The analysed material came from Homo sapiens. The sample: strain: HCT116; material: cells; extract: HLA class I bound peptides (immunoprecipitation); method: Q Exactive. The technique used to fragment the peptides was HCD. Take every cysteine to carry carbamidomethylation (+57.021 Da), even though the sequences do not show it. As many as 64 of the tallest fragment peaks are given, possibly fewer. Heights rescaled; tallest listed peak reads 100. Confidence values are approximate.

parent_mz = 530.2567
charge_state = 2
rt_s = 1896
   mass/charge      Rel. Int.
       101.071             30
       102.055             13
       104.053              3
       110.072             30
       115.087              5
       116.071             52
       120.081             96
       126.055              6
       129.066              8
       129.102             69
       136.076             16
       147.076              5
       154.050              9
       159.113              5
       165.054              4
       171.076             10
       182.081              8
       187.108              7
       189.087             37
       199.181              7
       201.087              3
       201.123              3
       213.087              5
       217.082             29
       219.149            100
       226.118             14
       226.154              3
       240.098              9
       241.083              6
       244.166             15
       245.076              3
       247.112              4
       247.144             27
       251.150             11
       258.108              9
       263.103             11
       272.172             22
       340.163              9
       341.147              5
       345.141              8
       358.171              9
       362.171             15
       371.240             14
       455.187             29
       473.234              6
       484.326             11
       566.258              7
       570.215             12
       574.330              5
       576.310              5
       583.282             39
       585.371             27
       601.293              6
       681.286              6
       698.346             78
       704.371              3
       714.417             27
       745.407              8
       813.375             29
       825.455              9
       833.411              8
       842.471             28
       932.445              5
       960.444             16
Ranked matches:
1. VFDPQNDKP - 99%
Elemental formula: C47H70N12O16; Cleavages seen: 7 of 8; Protein: Actin-related protein 2/3 complex subunit 3 (ARPC3, O15145); Taxon: Homo sapiens; Measured neutral mass: 1058.499 Da; Stretches of unproven order: N6-D7
Fragment matches:
a2 219.149
Imm-F 120.081
y6 698.346
y1 116.071
y5-H2O 583.282
Imm-Q 101.071
int(DPQN) 455.187
y7 813.375
b2 247.144
y8 960.444
b3 362.171
y2 244.166
int(PQ) 226.118
int(FD) 263.103
int(NDK) 358.171
int(PQN) 340.163
y5 601.293
y4 473.234
int(DP) 213.087
int(DPQ) 341.147
y2-H2O 226.154